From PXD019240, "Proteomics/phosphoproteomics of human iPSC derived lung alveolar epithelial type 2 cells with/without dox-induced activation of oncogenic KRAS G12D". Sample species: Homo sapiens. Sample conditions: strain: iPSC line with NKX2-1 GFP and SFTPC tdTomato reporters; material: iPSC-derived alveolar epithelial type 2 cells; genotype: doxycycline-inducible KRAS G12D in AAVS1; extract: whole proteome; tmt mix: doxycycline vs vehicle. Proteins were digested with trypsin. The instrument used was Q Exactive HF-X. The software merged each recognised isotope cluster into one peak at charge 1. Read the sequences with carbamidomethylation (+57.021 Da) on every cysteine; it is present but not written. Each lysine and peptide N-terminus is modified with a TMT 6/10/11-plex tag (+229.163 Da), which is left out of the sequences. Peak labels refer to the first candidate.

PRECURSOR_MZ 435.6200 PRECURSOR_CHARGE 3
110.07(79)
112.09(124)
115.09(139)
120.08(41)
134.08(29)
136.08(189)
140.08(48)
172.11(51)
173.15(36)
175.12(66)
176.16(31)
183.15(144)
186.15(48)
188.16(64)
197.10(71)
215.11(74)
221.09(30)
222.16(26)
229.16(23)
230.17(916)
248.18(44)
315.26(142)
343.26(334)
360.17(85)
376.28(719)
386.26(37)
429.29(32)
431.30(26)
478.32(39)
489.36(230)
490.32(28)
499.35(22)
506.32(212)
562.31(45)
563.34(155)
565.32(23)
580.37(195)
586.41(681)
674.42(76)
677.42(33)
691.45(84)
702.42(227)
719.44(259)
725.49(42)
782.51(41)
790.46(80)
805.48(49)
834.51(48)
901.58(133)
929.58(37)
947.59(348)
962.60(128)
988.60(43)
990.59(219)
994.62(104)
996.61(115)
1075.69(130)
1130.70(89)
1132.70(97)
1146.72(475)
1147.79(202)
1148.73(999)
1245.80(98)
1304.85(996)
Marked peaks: 112.09: immonium R-17, 136.08: immonium Y, 230.17: whole tag, 315.26: a1, 343.26: b1, 376.28: y1, 478.32: a2, 489.36: y2, 506.32: b2, 563.34: b3, 586.41: y3, 691.45: a4, 702.42: b4-17, 719.44: b4, 725.49: y4-17, 782.51: y5-17, 901.58: a6, 929.58: b6, 962.60: y6, 1304.85: precursor
Assignment: LYGRPIK - confident, 99%
Modified residues: only the fixed ones
Chemical formula: C56[13C]8H107N13[15N]2O13
Matched intensity: 55%
From protein: RNA-binding protein 7 (RBM7, Q9Y580)
Residues: 75-81
Taxon: Homo sapiens
Measured neutral mass: 1303.838 Da
Order not shown by the fragments: none